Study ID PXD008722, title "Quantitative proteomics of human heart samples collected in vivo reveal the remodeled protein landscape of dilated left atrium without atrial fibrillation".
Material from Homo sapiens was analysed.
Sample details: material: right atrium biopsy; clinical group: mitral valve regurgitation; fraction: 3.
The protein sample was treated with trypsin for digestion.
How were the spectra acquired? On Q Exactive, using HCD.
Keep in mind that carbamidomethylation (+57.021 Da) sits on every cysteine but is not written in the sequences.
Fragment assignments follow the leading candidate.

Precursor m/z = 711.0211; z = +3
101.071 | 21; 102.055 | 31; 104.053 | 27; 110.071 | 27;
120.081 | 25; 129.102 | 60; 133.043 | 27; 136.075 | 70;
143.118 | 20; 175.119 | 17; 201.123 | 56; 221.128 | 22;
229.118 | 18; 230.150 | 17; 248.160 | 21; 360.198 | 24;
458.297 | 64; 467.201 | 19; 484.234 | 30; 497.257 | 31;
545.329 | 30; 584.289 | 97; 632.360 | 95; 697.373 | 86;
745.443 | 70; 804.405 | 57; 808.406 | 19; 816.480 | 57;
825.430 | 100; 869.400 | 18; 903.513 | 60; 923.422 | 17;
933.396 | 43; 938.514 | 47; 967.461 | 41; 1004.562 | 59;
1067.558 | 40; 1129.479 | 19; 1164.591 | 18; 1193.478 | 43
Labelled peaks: y2 at 248.160, y4 at 458.297, y5 at 545.329, y6 at 632.360, y7 at 745.443, y8 at 816.480, y9 at 903.513, y10 at 1004.562, y11 at 1164.591, b2 at 230.150, b7 at 804.405, b8 at 967.461, b8²⁺ at 484.234, y1-H2O at 129.102, internal-IS at 201.123, immonium Q at 101.071, immonium F at 120.081, immonium C(cam) at 133.043, immonium Y at 136.075
Call: SK[+14.0157]QQGFNYCTSAISSPLTK - 85% / other - 15%
Mods: methylation on K2
Formula: C92H147N25O31S
Cleavages seen: 11 of 18
Source protein: A-kinase anchor protein 13 (AKAP13, Q12802)
Organism: Homo sapiens
Order not fixed by the main ion series: S1-K2, Q3-N7, P16-L17, T18-K19